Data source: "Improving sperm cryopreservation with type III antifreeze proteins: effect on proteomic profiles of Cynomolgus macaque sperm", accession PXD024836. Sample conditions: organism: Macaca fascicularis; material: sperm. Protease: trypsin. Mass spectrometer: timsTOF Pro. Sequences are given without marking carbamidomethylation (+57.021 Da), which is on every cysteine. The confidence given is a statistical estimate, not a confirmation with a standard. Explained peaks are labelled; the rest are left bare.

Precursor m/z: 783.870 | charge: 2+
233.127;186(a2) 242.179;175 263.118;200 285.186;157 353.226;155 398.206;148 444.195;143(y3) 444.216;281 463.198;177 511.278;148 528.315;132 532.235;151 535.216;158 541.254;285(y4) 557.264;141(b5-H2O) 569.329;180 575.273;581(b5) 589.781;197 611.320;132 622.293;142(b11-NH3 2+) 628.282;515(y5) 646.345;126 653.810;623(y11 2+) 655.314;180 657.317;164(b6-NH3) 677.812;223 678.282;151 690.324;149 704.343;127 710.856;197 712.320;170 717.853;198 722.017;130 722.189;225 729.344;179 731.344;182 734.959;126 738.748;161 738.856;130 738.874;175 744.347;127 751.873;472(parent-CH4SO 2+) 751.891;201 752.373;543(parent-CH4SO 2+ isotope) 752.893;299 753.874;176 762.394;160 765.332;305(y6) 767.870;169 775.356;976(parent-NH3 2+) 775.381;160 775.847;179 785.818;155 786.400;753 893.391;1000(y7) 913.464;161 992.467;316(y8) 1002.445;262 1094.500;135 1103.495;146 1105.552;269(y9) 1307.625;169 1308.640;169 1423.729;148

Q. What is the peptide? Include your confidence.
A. M[Oxidation]ISNIVQHSPHCK 99%

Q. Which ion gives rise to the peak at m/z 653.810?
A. The peak at m/z 653.810 is assigned to y11 2+, which represents the last 11 residues (SNIVQHSPHCK), charge 2+.

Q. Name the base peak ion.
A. m/z 893.391 is identified as y7, representing the last 7 residues (QHSPHCK), charge 1+.

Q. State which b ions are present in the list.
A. b5.